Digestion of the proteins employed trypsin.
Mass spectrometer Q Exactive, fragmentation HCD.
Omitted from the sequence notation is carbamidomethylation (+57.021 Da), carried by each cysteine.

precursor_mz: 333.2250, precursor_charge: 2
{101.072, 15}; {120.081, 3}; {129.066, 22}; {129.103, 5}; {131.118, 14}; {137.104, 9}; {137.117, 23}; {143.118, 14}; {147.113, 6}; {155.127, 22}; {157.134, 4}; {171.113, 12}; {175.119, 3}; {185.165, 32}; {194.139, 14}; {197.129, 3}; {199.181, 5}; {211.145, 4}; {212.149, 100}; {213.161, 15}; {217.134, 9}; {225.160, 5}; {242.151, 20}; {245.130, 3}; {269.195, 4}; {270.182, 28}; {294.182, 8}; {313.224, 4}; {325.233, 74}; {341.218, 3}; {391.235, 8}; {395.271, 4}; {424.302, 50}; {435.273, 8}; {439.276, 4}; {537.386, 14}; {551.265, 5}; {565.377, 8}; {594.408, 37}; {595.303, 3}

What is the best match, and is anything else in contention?
AGLVIGK(+8.01)
ID confidence: 99%
Other possibilities: none in contention

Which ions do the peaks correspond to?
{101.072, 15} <a2>; {120.081, 3} <unknown>; {129.066, 22} <b2>; {129.103, 5} <unknown>; {131.118, 14} <unknown>; {137.104, 9} <unknown>; {137.117, 23} <y1-H2O>; {143.118, 14} <int GL-CO>; {147.113, 6} <unknown>; {155.127, 22} <y1>; {157.134, 4} <unknown>; {171.113, 12} <int GL>; {175.119, 3} <unknown>; {185.165, 32} <int LV-CO>; {194.139, 14} <y2-H2O>; {197.129, 3} <unknown>; {199.181, 5} <unknown>; {211.145, 4} <unknown>; {212.149, 100} <y2>; {213.161, 15} <int LV>; {217.134, 9} <unknown>; {225.160, 5} <unknown>; {242.151, 20} <b3>; {245.130, 3} <unknown>; {269.195, 4} <y5++>; {270.182, 28} <int GLV>; {294.182, 8} <unknown>; {313.224, 4} <a4>; {325.233, 74} <y3>; {341.218, 3} <b4>; {391.235, 8} <unknown>; {395.271, 4} <unknown>; {424.302, 50} <y4>; {435.273, 8} <unknown>; {439.276, 4} <unknown>; {537.386, 14} <y5>; {551.265, 5} <unknown>; {565.377, 8} <unknown>; {594.408, 37} <y6>; {595.303, 3} <unknown>

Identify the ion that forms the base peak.
m/z 212.149 is y2: the last 2 residues (GK), charge 1+.

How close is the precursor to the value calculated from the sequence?
Since the calculated m/z is 333.2254, the error works out to -1.3 ppm.

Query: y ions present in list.
y1, y2, y3, y4, y5 and y6.